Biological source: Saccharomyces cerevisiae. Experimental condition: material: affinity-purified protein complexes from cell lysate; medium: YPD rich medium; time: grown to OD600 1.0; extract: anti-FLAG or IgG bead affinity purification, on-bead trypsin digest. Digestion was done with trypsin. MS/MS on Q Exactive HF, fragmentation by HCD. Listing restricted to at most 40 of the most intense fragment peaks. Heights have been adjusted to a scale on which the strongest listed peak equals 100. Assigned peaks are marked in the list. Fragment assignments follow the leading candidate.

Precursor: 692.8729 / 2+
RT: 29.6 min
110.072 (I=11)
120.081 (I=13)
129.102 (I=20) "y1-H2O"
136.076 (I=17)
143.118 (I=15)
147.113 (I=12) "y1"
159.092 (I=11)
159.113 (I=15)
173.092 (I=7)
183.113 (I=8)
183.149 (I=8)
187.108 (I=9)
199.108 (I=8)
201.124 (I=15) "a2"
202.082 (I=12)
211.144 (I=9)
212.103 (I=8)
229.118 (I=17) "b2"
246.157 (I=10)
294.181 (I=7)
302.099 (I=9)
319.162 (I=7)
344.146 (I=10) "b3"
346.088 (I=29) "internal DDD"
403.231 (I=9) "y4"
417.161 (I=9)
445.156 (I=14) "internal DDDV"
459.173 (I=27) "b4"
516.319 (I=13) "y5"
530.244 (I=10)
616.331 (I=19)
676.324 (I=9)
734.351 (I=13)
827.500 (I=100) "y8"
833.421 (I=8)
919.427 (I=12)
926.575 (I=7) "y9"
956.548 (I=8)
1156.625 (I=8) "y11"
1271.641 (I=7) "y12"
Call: IDDDVPTILQGAK (high)
Mass error: +4.8 ppm; Bonds covered: 8 of 12; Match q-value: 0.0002; From protein: Heat shock protein 104 (HSP104, P31539); Protein positions: 230-242; Neutral mass: 1383.731 Da